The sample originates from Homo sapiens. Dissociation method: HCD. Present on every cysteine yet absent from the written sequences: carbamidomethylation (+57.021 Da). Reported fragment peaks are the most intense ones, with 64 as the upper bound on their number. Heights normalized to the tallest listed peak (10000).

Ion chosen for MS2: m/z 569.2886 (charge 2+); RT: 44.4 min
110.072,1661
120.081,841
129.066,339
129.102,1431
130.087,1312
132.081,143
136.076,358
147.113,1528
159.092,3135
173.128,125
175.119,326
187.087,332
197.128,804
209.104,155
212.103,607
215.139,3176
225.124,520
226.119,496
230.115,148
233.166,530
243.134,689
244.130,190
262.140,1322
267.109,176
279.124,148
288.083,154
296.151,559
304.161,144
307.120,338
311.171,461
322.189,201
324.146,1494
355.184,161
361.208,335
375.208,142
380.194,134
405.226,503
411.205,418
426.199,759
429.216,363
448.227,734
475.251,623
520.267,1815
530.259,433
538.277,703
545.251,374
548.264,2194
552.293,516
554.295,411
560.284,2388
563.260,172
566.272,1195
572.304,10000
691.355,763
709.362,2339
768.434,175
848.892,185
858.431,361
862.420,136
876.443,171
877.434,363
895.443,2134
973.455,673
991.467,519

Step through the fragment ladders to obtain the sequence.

Neutral precursor mass: 1136.563 Da, from m/z 569.2886 at charge 2+.

y ions in order from the C-terminus, measured from water plus a proton (19.018):
y1 147.113: +128.095 = K
y2 262.140: +115.027 = D
y3 361.208: +99.068 = V
y4 475.251: +114.043 = N
y5 572.304: +97.053 = P
y6 709.362: +137.058 = H
y7 895.443: +186.081 = W
From the last y ion to the whole peptide (MH+): 242.13 = possibly E + L/I, or K + N (order not shown)

b ladder, starting at 1.007 for a proton, read from the N-terminus:
b2 243.134: +242.127 = possibly E + L/I, or K + N (order not shown)
b3 429.216: +186.082 = W
b4 566.272: +137.056 = H
b? 876.443: +310.171 = residues left unassigned
b? 991.467: +115.024 = D
What remains between the final b ion and the whole peptide (MH+, less water)? 128.09 = K

These steps get as far as [242.127]WHPNVDK, leaving the gaps open.

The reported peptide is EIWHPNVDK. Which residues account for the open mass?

242.127 = EI (calculated 242.127)
The whole peptide comes to 1136.561 Da, against 1136.563 measured.

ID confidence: very high, 99%
What each peak is: 110.07 Imm-H, 129.10 y1-H2O, 130.09 y1-NH3, 147.11 y1, 159.09 Imm-W, 212.10 int PN, 215.14 a2, 225.12 b2-H2O, 243.13 b2, 244.13 y2-H2O, 262.14 y2, 296.15 int WH-CO, 311.17 int PNV, 324.15 int WH, 355.18 y6 2+, 361.21 y3, 411.21 b3-H2O, 426.20 int PNVD, 429.22 b3, 448.23 y7 2+, 475.25 y4, 538.28 a4, 548.26 b4-H2O, 554.30 y5-H2O, 560.28 prec-H2O 2+, 566.27 b4, 572.30 y5, 691.36 y6-H2O, 709.36 y6, 858.43 b7-H2O, 876.44 b7, 877.43 y7-H2O, 895.44 y7, 973.46 b8-H2O, 991.47 b8